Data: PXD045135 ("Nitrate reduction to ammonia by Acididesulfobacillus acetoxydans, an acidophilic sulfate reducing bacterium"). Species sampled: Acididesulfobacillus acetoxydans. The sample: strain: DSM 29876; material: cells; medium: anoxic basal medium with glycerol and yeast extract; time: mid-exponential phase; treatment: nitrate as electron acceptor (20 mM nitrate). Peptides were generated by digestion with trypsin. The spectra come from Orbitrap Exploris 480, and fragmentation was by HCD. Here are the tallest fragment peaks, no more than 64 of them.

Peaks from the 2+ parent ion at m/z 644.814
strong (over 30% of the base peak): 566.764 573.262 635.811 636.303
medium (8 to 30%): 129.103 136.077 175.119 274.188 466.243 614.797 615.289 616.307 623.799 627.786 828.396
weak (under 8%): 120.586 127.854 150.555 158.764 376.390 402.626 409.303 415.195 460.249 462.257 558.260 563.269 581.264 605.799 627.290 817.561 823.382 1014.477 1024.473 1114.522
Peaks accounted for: 175.119 is y1 +R; 466.243 is y3 +YQ; 581.264 is y4 +D; 566.764 is y8^2; 415.195 is b3 +REE; 823.382 is b6 +HRD; 1114.522 is b8 +YQ; 635.811 is precursor-18^2; 636.303 is precursor-17^2; 136.077 is immonium Y
Sequence: REEHRDYQR
Probability: 99%
Mods: none | Chemical formula: C52H81N21O18 | Theoretical neutral mass: 1287.6068 Da | Explained intensity: 52% | Bond coverage: 5 of 8 | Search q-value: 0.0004 | Neutral mass: 1287.613 Da | Order not shown by the fragments: H4-R5, Y7-Q8